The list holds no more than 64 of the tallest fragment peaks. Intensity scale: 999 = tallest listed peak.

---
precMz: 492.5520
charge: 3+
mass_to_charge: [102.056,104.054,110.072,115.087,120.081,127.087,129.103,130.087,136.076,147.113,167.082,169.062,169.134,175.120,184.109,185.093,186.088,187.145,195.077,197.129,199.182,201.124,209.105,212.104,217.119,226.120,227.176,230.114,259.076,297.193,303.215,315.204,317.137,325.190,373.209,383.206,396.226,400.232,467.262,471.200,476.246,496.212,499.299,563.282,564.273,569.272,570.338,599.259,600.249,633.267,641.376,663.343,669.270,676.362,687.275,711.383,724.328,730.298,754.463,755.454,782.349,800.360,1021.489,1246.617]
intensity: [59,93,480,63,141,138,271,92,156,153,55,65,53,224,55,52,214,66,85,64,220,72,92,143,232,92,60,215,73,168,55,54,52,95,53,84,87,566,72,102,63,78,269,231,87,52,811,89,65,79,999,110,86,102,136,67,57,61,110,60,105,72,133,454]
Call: HAFDQMLHSM[Oxidation]DK - 0.99
Formula: C62H94N18O20S2; Precursor error: +0.6 ppm; Backbone bonds with an ion: 7 of 11; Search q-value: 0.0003; Residues whose order the peaks leave open: H1-A2, F3-D4, S9-D11
Identified fragments:
147.113  y1
496.212  y4
633.267  y5
317.137  y5^2
209.105  b2
471.200  b4
599.259  b5
730.298  b6
129.103  y1-H2O
130.087  y1-NH3
569.272  y5-CH4SO
104.054  imm M
110.072  imm H
120.081  imm F

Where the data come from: The sample originates from Enterobacter cloacae. Sample conditions: strain: ATCC 23355; material: cell lysate; extract: streptavidin enrichment of click-labelled proteins. Digestion enzyme: trypsin. Spectra were acquired on Q Exactive Plus. The software merged each recognised isotope cluster into one peak at charge 1.